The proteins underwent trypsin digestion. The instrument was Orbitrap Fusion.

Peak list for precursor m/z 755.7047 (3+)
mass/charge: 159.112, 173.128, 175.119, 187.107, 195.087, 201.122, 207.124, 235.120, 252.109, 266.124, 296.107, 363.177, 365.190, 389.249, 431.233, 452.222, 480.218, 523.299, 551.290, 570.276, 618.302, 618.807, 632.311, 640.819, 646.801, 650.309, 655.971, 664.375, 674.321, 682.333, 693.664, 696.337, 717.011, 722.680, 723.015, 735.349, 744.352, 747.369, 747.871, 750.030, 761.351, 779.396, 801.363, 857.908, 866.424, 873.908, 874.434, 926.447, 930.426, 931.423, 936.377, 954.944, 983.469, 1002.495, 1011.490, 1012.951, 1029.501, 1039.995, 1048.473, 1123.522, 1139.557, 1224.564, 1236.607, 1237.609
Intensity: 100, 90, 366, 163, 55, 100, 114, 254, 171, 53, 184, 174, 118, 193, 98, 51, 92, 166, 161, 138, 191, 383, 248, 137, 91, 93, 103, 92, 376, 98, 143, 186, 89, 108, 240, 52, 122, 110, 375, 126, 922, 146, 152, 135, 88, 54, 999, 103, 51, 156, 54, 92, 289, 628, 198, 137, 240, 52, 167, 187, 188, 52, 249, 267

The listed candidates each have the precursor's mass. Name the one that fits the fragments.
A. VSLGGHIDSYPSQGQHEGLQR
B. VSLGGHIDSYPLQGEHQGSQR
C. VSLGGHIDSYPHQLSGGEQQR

C
Per candidate, the matched b and y ions number 17 for A, 17 for B and 24 for C.

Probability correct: 0.99
Peaks accounted for: y1 at 175.119, y3 at 431.233, y6 at 674.321, y7 at 761.351, y8 at 874.434, y9 at 1002.495, y10 at 1139.557, y10^2 at 570.276, y11 at 1236.607, y11^2 at 618.807, y14^2 at 801.363, y15^2 at 857.908, y16^2 at 926.447, y17^2 at 954.944, y18^2 at 983.469, y18^3 at 655.971, y19^2 at 1039.995, y19^3 at 693.664, y20^3 at 722.680, b2 at 187.107, b6 at 551.290, b7 at 664.375, b8 at 779.396, b9 at 866.424, b10 at 1029.501, b12^2 at 632.311, b13^2 at 696.337, y13-17^2 at 735.349, b10-18 at 1011.490, a2 at 159.112, a6 at 523.299, prec-17^3 at 750.030, internal-SL-28 at 173.128, internal-GH at 195.087, internal-SL at 201.122, internal-PH-28 at 207.124, internal-PH at 235.120, internal-GGH at 252.109, internal-HQ at 266.124, internal-PHQ at 363.177, internal-LGGH at 365.190, y20^3 13C at 723.015, y11 13C at 1237.609